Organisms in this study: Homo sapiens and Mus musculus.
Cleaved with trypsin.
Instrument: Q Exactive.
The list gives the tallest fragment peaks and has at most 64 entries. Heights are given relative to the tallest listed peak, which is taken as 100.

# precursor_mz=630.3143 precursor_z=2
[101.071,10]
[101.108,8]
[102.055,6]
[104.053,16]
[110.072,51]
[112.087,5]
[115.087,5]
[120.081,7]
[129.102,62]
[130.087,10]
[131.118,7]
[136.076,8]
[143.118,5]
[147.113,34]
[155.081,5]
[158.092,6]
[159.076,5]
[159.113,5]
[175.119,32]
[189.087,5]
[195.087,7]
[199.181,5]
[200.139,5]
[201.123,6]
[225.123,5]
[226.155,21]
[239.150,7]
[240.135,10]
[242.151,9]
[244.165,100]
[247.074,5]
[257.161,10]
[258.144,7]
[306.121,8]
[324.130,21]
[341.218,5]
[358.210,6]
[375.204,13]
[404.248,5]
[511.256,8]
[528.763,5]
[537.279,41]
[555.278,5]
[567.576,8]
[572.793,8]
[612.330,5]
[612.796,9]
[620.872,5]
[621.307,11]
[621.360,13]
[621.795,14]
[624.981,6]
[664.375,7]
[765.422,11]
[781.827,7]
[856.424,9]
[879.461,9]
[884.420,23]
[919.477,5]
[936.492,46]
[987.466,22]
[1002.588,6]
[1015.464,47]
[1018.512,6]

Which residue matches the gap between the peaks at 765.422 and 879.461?
Peak-to-peak difference 114.039; matches asparagine (N), residue mass 114.043.

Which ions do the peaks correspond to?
[(110.072, "immonium H"), (112.087, "immonium R-NH3"), (136.076, "immonium Y"), (158.092, "y1-NH3"), (159.076, "a2"), (175.119, "y1"), (306.121, "b3-H2O"), (324.130, "b3"), (528.763, "y10-NH3++"), (537.279, "y10++"), (572.793, "y11++"), (621.307, "prec-H2O++"), (621.795, "prec-NH3++"), (664.375, "y6"), (765.422, "y7"), (879.461, "y8"), (936.492, "y9")]

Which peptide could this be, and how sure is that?
1) DAHGNTALAYAR 90%

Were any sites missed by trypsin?
No missed cleavages.

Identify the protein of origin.
Arf-GAP with GTPase, ANK repeat and PH domain-containing protein 1 (AGAP1, Q9UPQ3, Homo sapiens), residues 799 to 810 (other genes whose proteins hold it: 1).